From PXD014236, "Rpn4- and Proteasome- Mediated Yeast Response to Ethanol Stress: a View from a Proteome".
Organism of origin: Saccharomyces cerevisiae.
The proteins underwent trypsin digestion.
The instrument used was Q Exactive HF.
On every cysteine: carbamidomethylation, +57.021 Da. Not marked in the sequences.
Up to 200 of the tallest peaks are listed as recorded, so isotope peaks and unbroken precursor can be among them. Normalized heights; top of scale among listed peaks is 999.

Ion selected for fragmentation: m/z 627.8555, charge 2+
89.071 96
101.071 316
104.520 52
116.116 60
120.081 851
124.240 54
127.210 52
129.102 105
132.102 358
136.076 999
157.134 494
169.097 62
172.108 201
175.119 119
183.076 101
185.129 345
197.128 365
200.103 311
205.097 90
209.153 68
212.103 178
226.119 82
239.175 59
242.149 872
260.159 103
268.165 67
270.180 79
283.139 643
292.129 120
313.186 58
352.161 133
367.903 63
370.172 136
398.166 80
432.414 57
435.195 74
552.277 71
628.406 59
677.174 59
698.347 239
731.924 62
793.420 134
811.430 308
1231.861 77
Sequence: APGQSTVGLLAQL 90%
Modifications: none | Elemental formula: C55H95N15O18 | Theoretical neutral mass: 1253.6980 Da | Precursor mass error: -1.2 ppm | Backbone bonds with an ion: 6 of 12 | Source protein: Mitochondrial phosphate carrier protein (MIR1, P23641) | Position in protein: 248-260 | Species: Saccharomyces cerevisiae | Observed mass: 1253.696 Da | Termini: one end was not made by the enzyme | Order not fixed by the main ion series: A1-P2, Q4-G8, L10-A11
What each peak is: 101.071 [immonium Q], 132.102 [y1], 169.097 [b2], 226.119 [b3], 242.149 [y2-H2O], 260.159 [y2], 313.186 [y3-H2O], 698.347 [b8], 793.420 [b9-H2O], 811.430 [b9]